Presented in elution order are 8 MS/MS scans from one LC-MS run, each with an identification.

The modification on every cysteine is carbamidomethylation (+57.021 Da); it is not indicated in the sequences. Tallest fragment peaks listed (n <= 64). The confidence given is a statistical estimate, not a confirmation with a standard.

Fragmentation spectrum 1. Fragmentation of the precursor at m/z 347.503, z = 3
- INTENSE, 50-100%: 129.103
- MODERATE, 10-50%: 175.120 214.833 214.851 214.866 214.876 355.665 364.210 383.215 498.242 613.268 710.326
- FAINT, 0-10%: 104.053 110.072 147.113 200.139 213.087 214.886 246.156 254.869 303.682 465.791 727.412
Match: AKMPDDHAR
Estimated confidence: 0.99
Ions assigned: {"y1 +R": 175.120, "y2 +A": 246.156, "y3 +H": 383.215, "y4 +D": 498.242, "y5 +D": 613.268, "y6 +P": 710.326, "y6 2+": 355.665, "b2 +AK": 200.139, "imm(M)": 104.053, "imm(H)": 110.072}

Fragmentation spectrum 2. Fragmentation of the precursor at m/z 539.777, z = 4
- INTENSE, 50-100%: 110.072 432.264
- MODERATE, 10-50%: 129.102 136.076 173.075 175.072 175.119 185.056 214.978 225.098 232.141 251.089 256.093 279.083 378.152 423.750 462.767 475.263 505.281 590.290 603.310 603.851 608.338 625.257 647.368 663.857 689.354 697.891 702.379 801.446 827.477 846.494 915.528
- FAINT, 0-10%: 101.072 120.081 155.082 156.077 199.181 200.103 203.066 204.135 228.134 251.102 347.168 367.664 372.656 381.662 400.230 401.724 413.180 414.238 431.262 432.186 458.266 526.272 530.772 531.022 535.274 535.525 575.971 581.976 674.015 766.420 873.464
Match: HSSTPDHTSTLEPPRLPQR
Estimated confidence: 0.99
Ions assigned: {"y1 +R": 175.119, "y3 +PQ": 400.230, "y7 2+": 432.264, "y10 2+ +TLE": 603.851, "y11 2+ +S": 647.368, "y12 2+ +T": 697.891, "y13 2+ +H": 766.420, "y15 3+ +PD": 581.976, "b2 +HS": 225.098, "b4 +ST": 413.180, "b6 +PD": 625.257, "b7 2+ +H": 381.662, "b8 2+ +T": 432.186, "y7-NH3": 846.494, "y7-NH3 2+": 423.750, "b7-H2O 2+": 372.656, "parent-H2O 4+": 535.274, "parent-NH3 4+": 535.525, "SS internal": 175.072, "imm(Q)": 101.072, "imm(H)": 110.072}

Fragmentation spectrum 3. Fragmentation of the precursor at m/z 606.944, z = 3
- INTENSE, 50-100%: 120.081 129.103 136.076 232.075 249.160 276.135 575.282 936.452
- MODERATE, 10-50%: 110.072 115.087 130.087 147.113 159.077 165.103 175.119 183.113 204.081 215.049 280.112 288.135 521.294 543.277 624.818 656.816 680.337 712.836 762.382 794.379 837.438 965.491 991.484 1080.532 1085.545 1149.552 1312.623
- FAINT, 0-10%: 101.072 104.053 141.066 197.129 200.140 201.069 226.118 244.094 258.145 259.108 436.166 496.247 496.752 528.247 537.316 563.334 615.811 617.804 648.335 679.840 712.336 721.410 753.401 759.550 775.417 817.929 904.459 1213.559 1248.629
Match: ACFQVGTSEEM[Oxidation]KM[Oxidation]LR
Estimated confidence: 0.90
Ions assigned: {"y1 +R": 175.119, "y4 +KM[Oxidation]L": 563.334, "y8 2+": 528.247, "y10 +GT": 1213.559, "y11 +V": 1312.623, "y11 2+": 656.816, "y13 2+ +FQ": 794.379, "b2 +AC": 232.075, "y6-CH4SO": 775.417, "y7-CH4SO": 904.459, "y8-CH4SO": 991.484, "y8-CH4SO 2+": 496.247, "y10-CH4SO": 1149.552, "y11-CH4SO": 1248.629, "y11-CH4SO 2+": 624.818, "y12-NH3 2+": 712.336, "y13-CH4SO 2+": 762.382, "a2": 204.081, "VGT internal": 258.145, "CFQ internal": 436.166, "imm(Q)": 101.072, "imm(M)": 104.053, "imm(F)": 120.081, "y8-CH4SO 2+ isotope": 496.752}

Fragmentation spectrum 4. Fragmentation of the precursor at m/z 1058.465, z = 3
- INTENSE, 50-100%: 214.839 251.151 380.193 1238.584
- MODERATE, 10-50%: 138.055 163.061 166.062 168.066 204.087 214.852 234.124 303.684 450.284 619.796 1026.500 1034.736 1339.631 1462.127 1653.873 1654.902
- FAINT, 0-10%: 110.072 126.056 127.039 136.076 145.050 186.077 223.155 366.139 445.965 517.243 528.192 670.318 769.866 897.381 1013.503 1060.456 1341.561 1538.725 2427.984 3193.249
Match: IHELSSDDYSTEEEAQTPDCSITDFRK
Estimated confidence: 0.90
Ions assigned: {"y3 +FRK": 450.284, "y8": 1026.500, "y10 +PD": 1238.584, "y10 2+": 619.796, "y11 +T": 1339.631, "y11 2+": 670.318, "y13 +AQ": 1538.725, "y13 2+": 769.866, "y25 2+": 1462.127, "b2 +IH": 251.151, "b3 +E": 380.193, "b9": 1060.456, "a2": 223.155, "imm(H)": 110.072, "imm(Y)": 136.076}

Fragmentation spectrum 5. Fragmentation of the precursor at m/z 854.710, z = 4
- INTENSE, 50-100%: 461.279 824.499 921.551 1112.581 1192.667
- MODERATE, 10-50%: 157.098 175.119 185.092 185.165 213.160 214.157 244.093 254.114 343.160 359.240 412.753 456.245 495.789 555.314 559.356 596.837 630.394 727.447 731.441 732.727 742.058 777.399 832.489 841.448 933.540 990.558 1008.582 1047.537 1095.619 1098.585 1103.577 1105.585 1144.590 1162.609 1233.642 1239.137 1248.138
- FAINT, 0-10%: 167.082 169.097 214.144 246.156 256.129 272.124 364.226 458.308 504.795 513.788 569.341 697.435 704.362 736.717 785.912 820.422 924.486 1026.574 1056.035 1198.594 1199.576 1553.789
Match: LREGLKNQSPTEAEKPASSSLPSSPPPQLLTR
Estimated confidence: 0.99
Ions assigned: {"y1 +R": 175.119, "y5": 630.394, "y6 +P": 727.447, "y6 2+": 364.226, "y7 +P": 824.499, "y7 2+": 412.753, "y8 +P": 921.551, "y8 2+": 461.279, "y9 +S": 1008.582, "y9 2+": 504.795, "y10 +S": 1095.619, "y11 +P": 1192.667, "y11 2+": 596.837, "y24 2+": 1239.137, "b5": 569.341, "b6 +K": 697.435, "b9 +NQS": 1026.574, "b9 2+": 513.788, "b14": 1553.789, "b14 2+": 777.399, "b15 2+ +K": 841.448, "b20 2+": 1056.035, "b20 3+": 704.362, "b21 2+ +L": 1112.581, "b21 3+": 742.058, "b24 2+ +PSS": 1248.138, "y9-H2O 2+": 495.789, "b21-H2O 2+": 1103.577, "SP-CO internal": 157.098, "SP-H2O internal": 167.082, "PA internal": 169.097, "SP internal": 185.092, "PSS-H2O internal": 254.114, "PAS internal": 256.129, "PSS internal": 272.124, "PASS internal": 343.160}

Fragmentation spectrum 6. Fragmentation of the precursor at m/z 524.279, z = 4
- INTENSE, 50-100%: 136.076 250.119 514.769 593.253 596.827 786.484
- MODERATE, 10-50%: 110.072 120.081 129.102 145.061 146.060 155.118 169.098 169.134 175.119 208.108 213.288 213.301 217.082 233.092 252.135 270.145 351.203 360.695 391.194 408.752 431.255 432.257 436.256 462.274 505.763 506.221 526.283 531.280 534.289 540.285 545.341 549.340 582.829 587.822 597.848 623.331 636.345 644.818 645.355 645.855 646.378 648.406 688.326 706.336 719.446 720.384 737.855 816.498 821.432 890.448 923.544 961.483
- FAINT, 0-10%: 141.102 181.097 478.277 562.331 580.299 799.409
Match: KLLHSFHSELPVLSDSER
Estimated confidence: 0.90
Ions assigned: {"y1 +R": 175.119, "y3 +SE": 391.194, "y4 +D": 506.221, "y5 +S": 593.253, "y6 +L": 706.336, "b9 2+": 540.285, "b10 2+ +L": 596.827, "b11 2+ +P": 645.355, "y6-H2O": 688.326, "b3-H2O 2+": 169.134, "b5-NH3": 562.331, "b9-H2O 2+": 531.280, "b10-H2O 2+": 587.822, "b11-H2O 2+": 636.345, "imm(H)": 110.072, "imm(F)": 120.081, "b11 2+ isotope": 645.855}
Probably mixed in: SGSPAVLAFAK (2+), giving b2 145.061, y4 436.256, y5 549.340, y6 648.406, y7 719.446, y8 816.498

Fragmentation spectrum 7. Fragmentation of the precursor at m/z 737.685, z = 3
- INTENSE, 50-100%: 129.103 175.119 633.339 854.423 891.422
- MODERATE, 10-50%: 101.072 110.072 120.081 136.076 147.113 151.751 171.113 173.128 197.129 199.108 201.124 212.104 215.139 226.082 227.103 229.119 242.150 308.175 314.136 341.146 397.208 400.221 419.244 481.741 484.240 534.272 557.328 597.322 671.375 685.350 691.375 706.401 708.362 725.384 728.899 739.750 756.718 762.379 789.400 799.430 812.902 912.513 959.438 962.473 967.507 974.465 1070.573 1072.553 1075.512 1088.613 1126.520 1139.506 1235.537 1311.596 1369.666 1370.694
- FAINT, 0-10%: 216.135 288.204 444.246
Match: KVSELNQLCTM[Oxidation]EEVDMIR
Estimated confidence: 0.99
Ions assigned: {"y1 +R": 175.119, "y2 +I": 288.204, "y3 +M": 419.244, "y4 +D": 534.272, "y5 +V": 633.339, "y6 +E": 762.379, "y7 +E": 891.422, "y9 +TM[Oxidation]": 1139.506, "b4": 444.246, "b5 +L": 557.328, "b6 +N": 671.375, "b7 +Q": 799.430, "b7 2+": 400.221, "b8 +L": 912.513, "b9 +C": 1072.553, "y8-CH4SO": 974.465, "y9-CH4SO": 1075.512, "y10-CH4SO": 1235.537, "imm(Q)": 101.072}

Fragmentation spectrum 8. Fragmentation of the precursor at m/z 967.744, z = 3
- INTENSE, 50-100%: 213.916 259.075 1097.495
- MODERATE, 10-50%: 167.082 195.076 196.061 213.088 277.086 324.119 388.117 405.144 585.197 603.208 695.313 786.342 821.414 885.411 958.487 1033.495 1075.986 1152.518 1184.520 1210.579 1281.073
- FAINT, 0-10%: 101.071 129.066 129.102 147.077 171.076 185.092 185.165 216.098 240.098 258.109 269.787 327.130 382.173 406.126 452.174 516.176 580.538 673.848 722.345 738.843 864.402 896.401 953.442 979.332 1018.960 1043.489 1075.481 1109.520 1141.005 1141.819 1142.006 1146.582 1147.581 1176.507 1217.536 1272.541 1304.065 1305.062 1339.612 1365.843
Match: EM[Oxidation]EQSMNMLNSNHELPDVSEFM[Oxidation]TR
Estimated confidence: 0.99
Ions assigned: {"y6": 786.342, "y7 +V": 885.411, "y9 +PD": 1097.495, "y10 +L": 1210.579, "y11 +E": 1339.612, "y12 2+ +H": 738.843, "y15 2+ +NSN": 896.401, "y18 2+ +NML": 1075.481, "y19 2+ +M": 1141.005, "y20 2+ +S": 1184.520, "b2 +EM[Oxidation]": 277.086, "b3 +E": 406.126, "y6-CH4SO": 722.345, "y7-CH4SO": 821.414, "y9-CH4SO": 1033.495, "y10-CH4SO": 1146.582, "y15-CH4SO 2+": 864.402, "y18-CH4SO 2+": 1043.489, "y20-CH4SO 2+": 1152.518, "y22-H2O 2+": 1304.065, "b2-CH4SO": 213.088, "b2-H2O": 259.075, "b3-H2O": 388.117, "b4-H2O": 516.176, "b5-H2O": 603.208, "b8-H2O": 979.332, "M[Oxidation]EQ internal": 405.144, "imm(Q)": 101.071, "y10-CH4SO isotope": 1147.581}

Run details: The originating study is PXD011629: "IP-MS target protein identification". Recorded for this sample: material: SDS-PAGE gel band of immunoprecipitate; treatment: immunoprecipitation with monoclonal antibody; extract: antibody pull-down, in-gel digest. Digestion enzyme: trypsin. Method used for fragmentation: HCD.